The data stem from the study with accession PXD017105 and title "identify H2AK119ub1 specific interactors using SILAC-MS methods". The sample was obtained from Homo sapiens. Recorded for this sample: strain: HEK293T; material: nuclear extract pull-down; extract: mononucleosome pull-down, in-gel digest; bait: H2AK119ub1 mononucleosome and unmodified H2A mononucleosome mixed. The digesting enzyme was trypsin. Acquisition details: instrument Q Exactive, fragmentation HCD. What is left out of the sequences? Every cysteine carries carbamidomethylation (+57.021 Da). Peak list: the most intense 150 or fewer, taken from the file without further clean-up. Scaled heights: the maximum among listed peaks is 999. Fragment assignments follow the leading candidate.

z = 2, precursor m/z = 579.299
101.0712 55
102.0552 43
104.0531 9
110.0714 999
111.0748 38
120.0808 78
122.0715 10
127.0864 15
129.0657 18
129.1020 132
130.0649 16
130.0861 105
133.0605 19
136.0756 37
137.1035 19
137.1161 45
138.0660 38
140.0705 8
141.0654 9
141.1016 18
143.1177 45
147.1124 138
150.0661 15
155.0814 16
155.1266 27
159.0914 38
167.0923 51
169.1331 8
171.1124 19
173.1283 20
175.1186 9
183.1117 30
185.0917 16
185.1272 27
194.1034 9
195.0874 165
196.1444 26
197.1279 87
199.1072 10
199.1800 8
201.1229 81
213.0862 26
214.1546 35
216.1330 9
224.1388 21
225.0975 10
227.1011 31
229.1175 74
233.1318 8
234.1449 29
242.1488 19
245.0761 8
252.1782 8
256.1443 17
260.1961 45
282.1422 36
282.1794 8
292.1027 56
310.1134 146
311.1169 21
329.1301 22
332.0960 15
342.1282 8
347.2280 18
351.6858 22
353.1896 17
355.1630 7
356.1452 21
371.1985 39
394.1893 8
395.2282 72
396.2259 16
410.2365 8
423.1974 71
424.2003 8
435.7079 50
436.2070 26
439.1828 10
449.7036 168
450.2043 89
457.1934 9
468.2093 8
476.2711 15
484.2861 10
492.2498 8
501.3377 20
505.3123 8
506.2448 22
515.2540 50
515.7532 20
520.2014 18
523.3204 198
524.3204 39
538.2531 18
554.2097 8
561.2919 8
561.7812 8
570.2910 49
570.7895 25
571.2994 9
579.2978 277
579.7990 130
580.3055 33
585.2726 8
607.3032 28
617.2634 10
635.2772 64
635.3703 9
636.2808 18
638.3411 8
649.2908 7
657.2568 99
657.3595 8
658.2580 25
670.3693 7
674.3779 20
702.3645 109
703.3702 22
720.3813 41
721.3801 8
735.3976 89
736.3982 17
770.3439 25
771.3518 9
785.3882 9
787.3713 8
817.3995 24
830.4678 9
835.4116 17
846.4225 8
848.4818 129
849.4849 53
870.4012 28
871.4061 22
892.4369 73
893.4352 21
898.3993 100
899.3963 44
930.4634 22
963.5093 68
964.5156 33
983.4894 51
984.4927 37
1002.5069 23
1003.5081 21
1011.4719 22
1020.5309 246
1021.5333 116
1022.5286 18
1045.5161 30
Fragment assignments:
m/z 147.11: y1
m/z 260.20: y2
m/z 501.34: y4
m/z 638.34: y5
m/z 735.40: y6
m/z 848.48: y7
m/z 963.51: y8
m/z 1020.53: y9
m/z 195.09: b2
m/z 310.11: b3
m/z 423.20: b4
m/z 657.26: b6
m/z 329.13: b6^2+
m/z 770.34: b7
m/z 898.40: b8
m/z 449.70: b8^2+
m/z 506.24: b9^2+
m/z 129.10: y1-18
m/z 130.09: y1-17
m/z 830.47: y7-18
m/z 292.10: b3-18
m/z 167.09: a2
m/z 870.40: a8
m/z 570.29: parent-18^2+
m/z 579.30: parent^2+
m/z 201.12: internal-DL-28
m/z 214.15: internal-IQ-28
m/z 229.12: internal-DL
m/z 242.15: internal-IQ
m/z 101.07: imm Q
m/z 110.07: imm H
m/z 111.07: imm H isotope
m/z 311.12: b3 isotope
m/z 424.20: b4 isotope
m/z 450.20: b8^2+ isotope
m/z 570.79: parent-18^2+ isotope
m/z 579.80: parent^2+ isotope
m/z 580.31: parent^2+ 2nd isotope
m/z 658.26: b6 isotope
m/z 736.40: y6 isotope
m/z 771.35: b7 isotope
m/z 849.48: y7 isotope
m/z 871.41: a8 isotope
m/z 899.40: b8 isotope
m/z 964.52: y8 isotope
m/z 1021.53: y9 isotope
m/z 1022.53: y9 2nd isotope
First choice: HGDLPDIQIK + a sodium ion in place of a proton (+21.982 Da) (site open)
Probability: 90%
From protein: DNA-dependent protein kinase catalytic subunit (PRKDC, P78527); Location: 2777-2786; Taxon: Homo sapiens; Measured neutral mass: 1156.583 Da